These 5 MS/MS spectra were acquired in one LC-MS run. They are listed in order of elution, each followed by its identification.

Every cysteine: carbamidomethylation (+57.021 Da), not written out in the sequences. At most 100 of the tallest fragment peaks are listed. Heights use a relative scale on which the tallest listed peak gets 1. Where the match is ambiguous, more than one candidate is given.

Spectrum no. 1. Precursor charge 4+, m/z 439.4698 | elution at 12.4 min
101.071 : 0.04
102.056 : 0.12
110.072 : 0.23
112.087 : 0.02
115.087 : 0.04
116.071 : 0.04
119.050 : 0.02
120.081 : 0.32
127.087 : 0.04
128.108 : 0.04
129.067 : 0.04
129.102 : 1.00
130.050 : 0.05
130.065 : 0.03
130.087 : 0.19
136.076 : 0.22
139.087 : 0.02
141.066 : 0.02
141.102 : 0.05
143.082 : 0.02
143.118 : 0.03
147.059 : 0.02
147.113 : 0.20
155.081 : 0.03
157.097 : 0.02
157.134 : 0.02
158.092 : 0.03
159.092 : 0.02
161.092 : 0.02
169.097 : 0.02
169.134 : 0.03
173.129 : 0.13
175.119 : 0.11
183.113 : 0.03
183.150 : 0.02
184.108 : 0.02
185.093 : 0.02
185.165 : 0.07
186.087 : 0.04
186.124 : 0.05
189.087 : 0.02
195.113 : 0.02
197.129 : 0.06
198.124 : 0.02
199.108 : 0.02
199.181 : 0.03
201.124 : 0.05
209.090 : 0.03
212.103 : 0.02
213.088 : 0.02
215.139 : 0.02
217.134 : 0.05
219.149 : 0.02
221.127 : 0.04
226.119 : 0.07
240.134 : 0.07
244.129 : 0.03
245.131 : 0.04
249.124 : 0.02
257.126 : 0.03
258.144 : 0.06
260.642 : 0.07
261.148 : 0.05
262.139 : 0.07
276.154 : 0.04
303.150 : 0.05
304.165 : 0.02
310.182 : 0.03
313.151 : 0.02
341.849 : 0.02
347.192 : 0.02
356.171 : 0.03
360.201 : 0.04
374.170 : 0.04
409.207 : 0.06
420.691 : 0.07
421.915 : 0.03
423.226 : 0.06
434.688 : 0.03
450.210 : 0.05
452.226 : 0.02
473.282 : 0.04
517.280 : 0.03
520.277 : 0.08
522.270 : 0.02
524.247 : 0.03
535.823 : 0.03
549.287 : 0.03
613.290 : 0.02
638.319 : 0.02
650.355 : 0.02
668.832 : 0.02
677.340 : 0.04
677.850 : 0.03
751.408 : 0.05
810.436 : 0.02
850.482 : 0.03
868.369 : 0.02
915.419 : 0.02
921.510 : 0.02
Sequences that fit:
* (+43.01)-MKFVYKEEHPFEK, probability 0.99
Formula: C82H119N19O22S
Precursor error: +0.2 ppm
Source protein: Gamma-aminobutyric acid receptor-associated protein (GABARAP, O95166)
Residues: 1-13
Peak assignments: 102.056 imm E, 110.072 imm H, 120.081 imm F, 129.102 y1-H2O+, 130.087 y1-NH3+, 136.076 imm Y, 147.059 a1+, 147.113 y1+, 258.144 y2-H2O+, 260.642 y4++, 276.154 y2+, 303.150 b2+, 374.170 internal-PFE, 423.226 y3+, 450.210 b3+, 520.277 y4+, 522.270 y8++, 524.247 internal-KEEH, 549.287 b4+, 915.419 y7+

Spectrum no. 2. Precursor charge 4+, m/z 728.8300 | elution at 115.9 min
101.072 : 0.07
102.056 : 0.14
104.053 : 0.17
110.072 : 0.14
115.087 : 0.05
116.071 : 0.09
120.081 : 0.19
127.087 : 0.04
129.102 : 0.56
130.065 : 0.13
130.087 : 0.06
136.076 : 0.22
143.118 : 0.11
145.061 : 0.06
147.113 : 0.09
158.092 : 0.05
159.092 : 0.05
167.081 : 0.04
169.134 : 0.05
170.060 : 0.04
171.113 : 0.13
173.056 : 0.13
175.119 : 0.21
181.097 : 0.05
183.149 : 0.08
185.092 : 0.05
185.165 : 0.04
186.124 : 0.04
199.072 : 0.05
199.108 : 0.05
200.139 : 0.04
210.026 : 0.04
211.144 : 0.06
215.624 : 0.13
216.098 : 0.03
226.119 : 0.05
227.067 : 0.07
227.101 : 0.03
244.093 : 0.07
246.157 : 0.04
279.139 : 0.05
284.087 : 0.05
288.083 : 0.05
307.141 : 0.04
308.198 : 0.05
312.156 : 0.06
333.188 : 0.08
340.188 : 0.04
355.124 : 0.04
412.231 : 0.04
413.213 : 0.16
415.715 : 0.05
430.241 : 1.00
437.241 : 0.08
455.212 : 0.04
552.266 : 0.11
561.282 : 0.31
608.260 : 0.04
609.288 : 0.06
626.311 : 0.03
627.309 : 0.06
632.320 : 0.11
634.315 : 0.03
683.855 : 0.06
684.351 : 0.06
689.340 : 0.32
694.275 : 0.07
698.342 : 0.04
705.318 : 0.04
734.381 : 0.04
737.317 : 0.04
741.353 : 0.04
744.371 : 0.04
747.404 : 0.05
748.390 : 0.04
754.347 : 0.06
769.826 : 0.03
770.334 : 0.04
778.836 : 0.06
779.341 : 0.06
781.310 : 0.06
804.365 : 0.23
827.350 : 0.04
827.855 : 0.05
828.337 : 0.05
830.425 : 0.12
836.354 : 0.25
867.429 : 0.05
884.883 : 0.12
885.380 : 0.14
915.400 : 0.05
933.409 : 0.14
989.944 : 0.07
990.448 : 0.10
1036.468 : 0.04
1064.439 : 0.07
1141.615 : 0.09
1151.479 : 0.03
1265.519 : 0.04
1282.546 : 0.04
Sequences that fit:
* DGDSYRSPWSNKYDPPLEDGAMPSAR picked at isotope +1, probability 0.90
Formula: C125H183N35O44S
Source protein: F-actin-capping protein subunit beta (CAPZB, P47756)
Residues: 67-92
Peak assignments: 102.056 imm E, 104.053 imm M, 136.076 imm Y, 145.061 a2+, 158.092 y1-NH3+, 159.092 imm W, 167.081 internal-SP-H2O, 173.056 b2+, 175.119 y1+, 183.149 internal-PL-CO, 185.092 internal-SP, 211.144 internal-PL, 215.624 y4++, 244.093 internal-DGA, 246.157 y2+, 288.083 b3+, 308.198 internal-PPL, 333.188 y3+, 340.188 internal-PLE, 412.231 y4-H2O+, 413.213 y4-NH3+, 430.241 y4+, 437.241 internal-PPLE, 455.212 internal-PLED, 552.266 internal-PPLED, 561.282 y5+, 609.288 internal-PPLEDG, 632.320 y6+, 689.340 y7+, 694.275 b6+, 770.334 b13-NH3++, 778.836 b13++, 779.341 b13++ M+1, 781.310 b7+, 804.365 y8+, 827.350 b14-H2O++, 827.855 b14-H2O++ M+1, 836.354 b14++, 884.883 b15++, 885.380 b15++ M+1, 915.400 y9-H2O+, 933.409 y9+, 989.944 b17++, 990.448 b17++ M+1, 1064.439 b9+, 1151.479 b10+, 1265.519 b11+

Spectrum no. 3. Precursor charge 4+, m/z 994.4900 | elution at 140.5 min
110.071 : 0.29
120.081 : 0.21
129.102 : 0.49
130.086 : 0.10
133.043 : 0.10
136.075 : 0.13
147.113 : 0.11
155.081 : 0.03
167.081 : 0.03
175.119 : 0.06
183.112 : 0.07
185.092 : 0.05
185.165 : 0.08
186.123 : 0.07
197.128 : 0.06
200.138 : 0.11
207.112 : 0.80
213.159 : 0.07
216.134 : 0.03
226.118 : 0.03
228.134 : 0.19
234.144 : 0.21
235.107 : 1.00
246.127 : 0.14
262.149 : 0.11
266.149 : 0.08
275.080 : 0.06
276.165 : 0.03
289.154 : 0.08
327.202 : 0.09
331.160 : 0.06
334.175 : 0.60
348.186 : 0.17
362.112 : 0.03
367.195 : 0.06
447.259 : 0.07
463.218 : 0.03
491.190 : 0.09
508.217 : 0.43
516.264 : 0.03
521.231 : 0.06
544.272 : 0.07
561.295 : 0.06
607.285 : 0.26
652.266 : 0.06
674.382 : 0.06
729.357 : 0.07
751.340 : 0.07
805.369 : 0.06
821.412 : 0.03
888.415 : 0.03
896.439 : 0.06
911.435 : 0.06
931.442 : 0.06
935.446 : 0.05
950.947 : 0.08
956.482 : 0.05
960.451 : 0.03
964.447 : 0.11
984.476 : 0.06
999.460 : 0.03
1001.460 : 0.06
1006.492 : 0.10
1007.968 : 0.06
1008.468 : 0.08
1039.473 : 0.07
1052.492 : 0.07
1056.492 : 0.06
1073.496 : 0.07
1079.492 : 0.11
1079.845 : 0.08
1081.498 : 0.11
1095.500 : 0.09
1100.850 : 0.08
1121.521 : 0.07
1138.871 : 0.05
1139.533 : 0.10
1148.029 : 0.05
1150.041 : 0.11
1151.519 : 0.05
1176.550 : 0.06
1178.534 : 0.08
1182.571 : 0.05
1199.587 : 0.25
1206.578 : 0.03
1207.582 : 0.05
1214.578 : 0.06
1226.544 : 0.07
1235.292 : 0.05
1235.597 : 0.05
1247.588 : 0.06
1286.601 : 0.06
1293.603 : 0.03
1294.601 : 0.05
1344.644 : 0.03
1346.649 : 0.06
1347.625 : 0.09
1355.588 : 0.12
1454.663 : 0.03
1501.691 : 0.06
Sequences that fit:
* SFVLNLGKDSNNLCLHFNPRFNAHGDANTIVCNSK picked at isotope +1, probability 0.85
Formula: C171H265N53O53S2
Source protein: Galectin-1 (LGALS1, P09382)
Residues: 30-64
Peak assignments: 110.071 imm H, 120.081 imm F, 129.102 y1-H2O+, 130.086 y1-NH3+, 133.043 imm C(cam), 147.113 y1+, 185.165 internal-VL-CO, 186.123 internal-GK, 200.138 internal-LN-CO, 207.112 a2+, 213.159 internal-VL, 216.134 y2-H2O+, 228.134 internal-LN, 234.144 y2+, 235.107 b2+, 275.080 internal-CN, 327.202 internal-VLN, 331.160 y3-NH3+, 334.175 b3+, 348.186 y3+, 362.112 internal-CNS, 447.259 b4+, 491.190 y4-NH3+, 508.217 y4+, 544.272 b5-NH3+, 561.295 b5+, 607.285 y5+, 674.382 b6+, 821.412 y7+, 935.446 y8+, 950.947 y17++, 999.460 y18-NH3++, 1006.492 y9+, 1007.968 y18++, 1008.468 y18++ M+1, 1081.498 y19++, 1100.850 y29+++, 1121.521 y10+, 1150.041 y20++, 1176.550 y31+++, 1178.534 y11+, 1206.578 y21++, 1247.588 b33+++, 1286.601 y22++

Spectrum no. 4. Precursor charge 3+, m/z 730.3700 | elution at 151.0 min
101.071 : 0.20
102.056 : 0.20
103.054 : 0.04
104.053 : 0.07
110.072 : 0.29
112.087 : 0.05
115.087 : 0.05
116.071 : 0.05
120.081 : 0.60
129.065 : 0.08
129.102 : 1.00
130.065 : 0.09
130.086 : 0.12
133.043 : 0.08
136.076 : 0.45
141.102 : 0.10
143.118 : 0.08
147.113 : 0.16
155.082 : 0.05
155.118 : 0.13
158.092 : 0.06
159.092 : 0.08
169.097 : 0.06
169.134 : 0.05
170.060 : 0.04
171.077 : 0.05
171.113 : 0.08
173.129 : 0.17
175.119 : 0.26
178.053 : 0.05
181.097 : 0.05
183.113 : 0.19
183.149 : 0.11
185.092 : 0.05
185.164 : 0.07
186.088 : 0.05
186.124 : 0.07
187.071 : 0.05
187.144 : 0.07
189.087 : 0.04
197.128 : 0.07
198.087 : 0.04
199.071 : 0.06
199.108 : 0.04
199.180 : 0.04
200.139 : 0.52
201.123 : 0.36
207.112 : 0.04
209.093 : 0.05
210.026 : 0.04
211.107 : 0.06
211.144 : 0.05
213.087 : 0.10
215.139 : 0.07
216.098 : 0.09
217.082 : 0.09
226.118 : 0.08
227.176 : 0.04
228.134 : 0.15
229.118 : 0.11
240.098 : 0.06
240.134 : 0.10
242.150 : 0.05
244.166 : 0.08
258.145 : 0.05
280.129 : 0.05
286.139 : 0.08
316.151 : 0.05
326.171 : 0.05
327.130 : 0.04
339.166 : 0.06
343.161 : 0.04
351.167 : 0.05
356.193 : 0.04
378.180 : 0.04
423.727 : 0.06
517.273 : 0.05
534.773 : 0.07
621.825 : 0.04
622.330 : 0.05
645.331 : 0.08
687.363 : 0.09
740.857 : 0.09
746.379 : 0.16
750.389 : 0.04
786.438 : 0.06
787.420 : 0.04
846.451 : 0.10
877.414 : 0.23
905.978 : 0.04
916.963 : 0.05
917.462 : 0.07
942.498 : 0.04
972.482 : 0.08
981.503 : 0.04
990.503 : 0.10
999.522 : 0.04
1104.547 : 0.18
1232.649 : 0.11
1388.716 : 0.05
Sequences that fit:
* NLQSEVEGVKNIMTQNVER picked at isotope +1, probability 0.85
Formula: C90H154N28O33S
Source protein: Vesicle-associated membrane protein 8 (VAMP8, Q9BV40)
Residues: 15-33
Peak assignments: 101.071 imm Q, 102.056 imm E, 104.053 imm M, 112.087 imm R-NH3, 158.092 y1-NH3+, 175.119 y1+, 200.139 a2+, 211.107 b2-NH3+, 228.134 b2+, 286.139 internal-VEG, 316.151 internal-SEV, 339.166 b3-NH3+, 343.161 internal-NVE, 356.193 b3+, 517.273 y4+, 645.331 y5+, 746.379 y6+, 750.389 y13-H2O++, 877.414 y7+, 916.963 y16++, 917.462 y16++ M+1, 990.503 y8+, 1104.547 y9+, 1232.649 y10+

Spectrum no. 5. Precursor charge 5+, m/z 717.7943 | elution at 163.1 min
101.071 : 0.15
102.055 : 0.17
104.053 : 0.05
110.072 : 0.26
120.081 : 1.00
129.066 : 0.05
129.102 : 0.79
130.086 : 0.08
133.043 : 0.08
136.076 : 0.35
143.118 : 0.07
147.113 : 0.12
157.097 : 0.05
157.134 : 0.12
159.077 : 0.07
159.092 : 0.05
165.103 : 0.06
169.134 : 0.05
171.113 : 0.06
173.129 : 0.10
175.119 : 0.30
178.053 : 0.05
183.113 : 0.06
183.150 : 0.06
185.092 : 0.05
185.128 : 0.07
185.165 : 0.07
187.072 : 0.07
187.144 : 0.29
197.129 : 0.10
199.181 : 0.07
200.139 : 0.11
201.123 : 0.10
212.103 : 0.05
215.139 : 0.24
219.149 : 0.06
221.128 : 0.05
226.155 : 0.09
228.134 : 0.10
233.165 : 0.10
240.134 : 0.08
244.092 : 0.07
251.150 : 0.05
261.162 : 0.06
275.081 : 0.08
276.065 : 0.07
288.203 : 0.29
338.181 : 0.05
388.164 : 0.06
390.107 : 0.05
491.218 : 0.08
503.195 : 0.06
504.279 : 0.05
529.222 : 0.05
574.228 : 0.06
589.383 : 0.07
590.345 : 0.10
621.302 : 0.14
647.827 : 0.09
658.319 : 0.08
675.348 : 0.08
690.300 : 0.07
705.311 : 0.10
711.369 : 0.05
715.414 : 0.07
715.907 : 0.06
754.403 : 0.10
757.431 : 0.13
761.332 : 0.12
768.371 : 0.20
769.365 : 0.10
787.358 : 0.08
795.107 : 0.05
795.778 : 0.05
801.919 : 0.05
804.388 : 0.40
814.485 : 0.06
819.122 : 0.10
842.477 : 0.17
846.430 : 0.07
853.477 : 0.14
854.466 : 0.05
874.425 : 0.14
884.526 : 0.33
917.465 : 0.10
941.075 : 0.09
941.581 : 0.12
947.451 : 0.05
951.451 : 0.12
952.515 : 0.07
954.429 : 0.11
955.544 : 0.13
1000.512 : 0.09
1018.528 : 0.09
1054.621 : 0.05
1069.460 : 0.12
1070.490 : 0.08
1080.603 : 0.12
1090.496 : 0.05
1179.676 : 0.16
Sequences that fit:
* KFLDGNELTLADCNLLPKLHIVQVVCKKYR, probability 0.99
Formula: C161H266N44O44S2
Precursor error: -0.6 ppm
Source protein: Chloride intracellular channel protein 1 (CLIC1, O00299)
Residues: 166-195
Peak assignments: 101.071 imm Q, 102.055 imm E, 110.072 imm H, 120.081 imm F, 133.043 imm C(cam), 136.076 imm Y, 175.119 y1+, 338.181 y2+, 388.164 internal-CNL, 390.107 internal-DCN, 503.195 internal-DCNL, 504.279 b4+, 589.383 internal-PKLHI, 590.345 y9++, 658.319 b6-NH3+, 675.348 b6+, 715.414 y11++, 754.403 y5+, 787.358 b7-NH3+, 795.107 y19+++, 804.388 b7+, 853.477 y6+, 884.526 y14++, 917.465 b8+, 941.075 y15++, 941.581 y15++ M+1, 1000.512 b9-H2O+, 1018.528 b9+, 1054.621 y17++, 1080.603 y8+, 1179.676 y9+

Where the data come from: Sample origin: Homo sapiens. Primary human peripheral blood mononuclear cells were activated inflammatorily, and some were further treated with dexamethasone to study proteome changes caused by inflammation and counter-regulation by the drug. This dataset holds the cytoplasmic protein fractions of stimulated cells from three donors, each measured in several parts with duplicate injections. The sample: material: peripheral blood mononuclear cells; treatment: inflammatory stimulation; extract: cytoplasmic protein fraction; method: Q Exactive, shotgun LC-MS/MS. For digestion, trypsin was used. Fragmentation: HCD.